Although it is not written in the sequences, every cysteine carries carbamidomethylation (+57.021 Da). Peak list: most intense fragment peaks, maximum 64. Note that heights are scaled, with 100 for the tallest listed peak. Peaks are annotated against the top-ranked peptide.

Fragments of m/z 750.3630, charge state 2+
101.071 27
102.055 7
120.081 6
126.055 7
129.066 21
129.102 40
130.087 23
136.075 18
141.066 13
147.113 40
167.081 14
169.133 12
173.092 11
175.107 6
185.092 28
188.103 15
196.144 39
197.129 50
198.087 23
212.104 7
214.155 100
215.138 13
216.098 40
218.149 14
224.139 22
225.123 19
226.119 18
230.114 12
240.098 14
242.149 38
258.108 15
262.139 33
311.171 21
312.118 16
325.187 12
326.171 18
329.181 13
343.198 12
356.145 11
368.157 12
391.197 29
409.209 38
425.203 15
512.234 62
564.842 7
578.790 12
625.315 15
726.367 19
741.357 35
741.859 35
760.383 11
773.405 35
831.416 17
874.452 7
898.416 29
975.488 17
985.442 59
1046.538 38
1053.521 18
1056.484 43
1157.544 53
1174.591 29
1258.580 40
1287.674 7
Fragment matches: 147.113 y1, 262.139 y2, 425.203 y3, 512.234 y4, 625.315 y5, 726.367 y6, 898.416 y8, 985.442 y9, 1056.484 y10, 1258.580 y12, 242.149 b2, 343.198 b3, 129.102 y1-H2O, 130.087 y1-NH3, 224.139 b2-H2O, 225.123 b2-NH3, 325.187 b3-H2O, 326.171 b3-NH3, 101.071 a1, 214.155 a2, 741.357 parent-H2O(2+), 173.092 int(TA), 197.129 int(LT-H2O), 198.087 int(ASG-H2O), 215.138 int(LT), 216.098 int(ASG), 136.075 Y immonium, 741.859 parent-H2O(2+) iso1
Leading candidate: QLTTASGDTISYDK
Confidence: 0.99
Error: -2.4 ppm; Intensity explained: 58%; Observed mass: 1498.711 Da

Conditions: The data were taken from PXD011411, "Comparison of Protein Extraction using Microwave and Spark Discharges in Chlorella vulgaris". Origin (species): Chlorella vulgaris. Protein cleavage by trypsin. MS instrument: Q Exactive | fragmentation: HCD.